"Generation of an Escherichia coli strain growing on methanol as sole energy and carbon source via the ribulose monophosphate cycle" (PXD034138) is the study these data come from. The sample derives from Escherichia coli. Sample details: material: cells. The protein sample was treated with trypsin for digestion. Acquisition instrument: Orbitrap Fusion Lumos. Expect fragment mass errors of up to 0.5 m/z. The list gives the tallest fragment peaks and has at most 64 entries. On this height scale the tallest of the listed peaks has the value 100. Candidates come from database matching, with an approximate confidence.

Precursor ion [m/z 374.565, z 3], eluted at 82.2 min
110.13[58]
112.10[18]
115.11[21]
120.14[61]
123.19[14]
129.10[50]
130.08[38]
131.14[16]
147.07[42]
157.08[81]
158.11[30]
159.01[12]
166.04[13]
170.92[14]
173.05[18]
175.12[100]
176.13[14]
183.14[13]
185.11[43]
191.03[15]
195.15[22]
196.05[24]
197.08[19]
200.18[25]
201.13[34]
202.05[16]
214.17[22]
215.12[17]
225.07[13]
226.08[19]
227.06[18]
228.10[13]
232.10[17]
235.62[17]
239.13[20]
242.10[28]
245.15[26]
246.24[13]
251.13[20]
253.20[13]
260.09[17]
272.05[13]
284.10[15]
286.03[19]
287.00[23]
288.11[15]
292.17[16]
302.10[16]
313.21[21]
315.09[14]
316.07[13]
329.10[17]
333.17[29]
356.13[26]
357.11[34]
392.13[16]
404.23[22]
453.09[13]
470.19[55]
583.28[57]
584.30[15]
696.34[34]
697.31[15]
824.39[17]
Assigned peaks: [(175.12, "y1"), (157.08, "a2 or y1-H2O"), (110.13, "H immonium"), (583.28, "y5"), (470.19, "y4"), (185.11, "b2"), (696.34, "y6"), (333.17, "y3"), (232.10, "y2"), (824.39, "y7"), (235.62, "y4++"), (292.17, "y5++"), (584.30, "y5 M+1"), (697.31, "y6 M+1")]
Matches:
  IALQILHTGR	0.99
Monoisotopic mass: 1120.6717 Da
Share of listed intensity explained: 34%
Bonds covered: 8 of 9
Protein match: 2,4-dienoyl-CoA reductase [(2E)-enoyl-CoA-producing] (fadH, P42593)
Protein's organism: Escherichia coli
Neutral mass: 1120.673 Da
Order not shown by the fragments: I1-A2